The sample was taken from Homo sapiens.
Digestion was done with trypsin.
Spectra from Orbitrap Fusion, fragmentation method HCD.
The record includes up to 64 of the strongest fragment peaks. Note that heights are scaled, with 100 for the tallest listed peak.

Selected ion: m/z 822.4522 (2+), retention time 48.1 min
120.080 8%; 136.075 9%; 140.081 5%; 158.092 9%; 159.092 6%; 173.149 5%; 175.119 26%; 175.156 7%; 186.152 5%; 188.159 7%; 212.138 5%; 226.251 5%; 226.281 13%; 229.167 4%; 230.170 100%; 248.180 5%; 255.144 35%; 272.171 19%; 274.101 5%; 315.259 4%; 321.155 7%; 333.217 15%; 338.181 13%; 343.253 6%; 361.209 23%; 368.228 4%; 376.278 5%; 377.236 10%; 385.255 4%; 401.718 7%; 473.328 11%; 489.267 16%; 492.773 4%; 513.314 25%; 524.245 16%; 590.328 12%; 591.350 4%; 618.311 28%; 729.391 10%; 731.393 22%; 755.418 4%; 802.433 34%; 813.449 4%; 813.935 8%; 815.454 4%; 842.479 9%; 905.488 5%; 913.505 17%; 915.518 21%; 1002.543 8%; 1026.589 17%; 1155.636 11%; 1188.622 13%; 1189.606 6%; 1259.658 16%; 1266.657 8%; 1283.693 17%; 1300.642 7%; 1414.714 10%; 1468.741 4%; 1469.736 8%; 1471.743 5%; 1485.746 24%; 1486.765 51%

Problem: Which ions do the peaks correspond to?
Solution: 175.12: y1, 272.17: y2, 385.26: y3, 513.31: y5, 729.39: y7, 842.48: y8, 913.51: y9, 1026.59: y10, 1155.64: y11, 1283.69: y12, 361.21: b1, 489.27: b2, 618.31: b3, 731.39: b4, 802.43: b5, 915.52: b6, 1002.54: b7, 1188.62: b9, 1259.66: b10, 158.09: y1-17, 255.14: y2-17, 368.23: y3-17, 1266.66: y12-17, 333.22: a1, 813.45: precursor-18^2, 813.94: precursor-17^2, 274.10: internal SEG, 230.17: whole tag

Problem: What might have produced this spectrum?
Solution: (tmt)-MQELALSEGALPR (prob. 99%)